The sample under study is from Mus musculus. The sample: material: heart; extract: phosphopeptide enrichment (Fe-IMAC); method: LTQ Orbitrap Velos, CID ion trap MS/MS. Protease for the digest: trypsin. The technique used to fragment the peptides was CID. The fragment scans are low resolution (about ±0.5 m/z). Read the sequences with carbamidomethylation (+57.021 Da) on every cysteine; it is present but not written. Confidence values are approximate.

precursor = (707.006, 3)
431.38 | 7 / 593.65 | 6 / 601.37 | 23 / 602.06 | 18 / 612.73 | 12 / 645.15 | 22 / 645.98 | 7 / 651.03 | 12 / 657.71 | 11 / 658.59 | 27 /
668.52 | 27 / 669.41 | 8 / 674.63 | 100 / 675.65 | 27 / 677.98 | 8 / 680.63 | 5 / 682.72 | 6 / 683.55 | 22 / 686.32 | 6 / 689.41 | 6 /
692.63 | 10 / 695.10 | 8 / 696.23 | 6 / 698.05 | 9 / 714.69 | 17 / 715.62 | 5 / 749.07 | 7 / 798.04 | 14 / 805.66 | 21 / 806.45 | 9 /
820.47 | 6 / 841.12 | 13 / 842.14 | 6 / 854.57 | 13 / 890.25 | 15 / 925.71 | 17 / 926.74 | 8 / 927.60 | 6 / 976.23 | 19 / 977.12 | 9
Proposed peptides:
1) APTAALS(+79.97)PEPQDSREDVKK, very strong, 99%
Modified residues: phosphorylation on S7
Intensity explained: 53%
Bonds covered: 8 of 18
Protein match: Scaffold attachment factor B2 (Safb2, Q3UGR1)
Location: 381-399
Organism: Mus musculus
Neutral mass: 2117.996 Da
Peak labels: 431.38 y7++ | 714.69 y12++ | 798.04 y13++ | 854.57 y14++ | 890.25 y15++ | 925.71 y16++ | 683.55 y18+++ | 658.59 b18+++ | 749.07 y13-H3PO4++ | 805.66 y14-H3PO4++ | 841.12 y15-H3PO4++ | 820.47 b9-H3PO4 | 601.37 y10++ or y5-NH3 | 674.63 precursor-H3PO4+++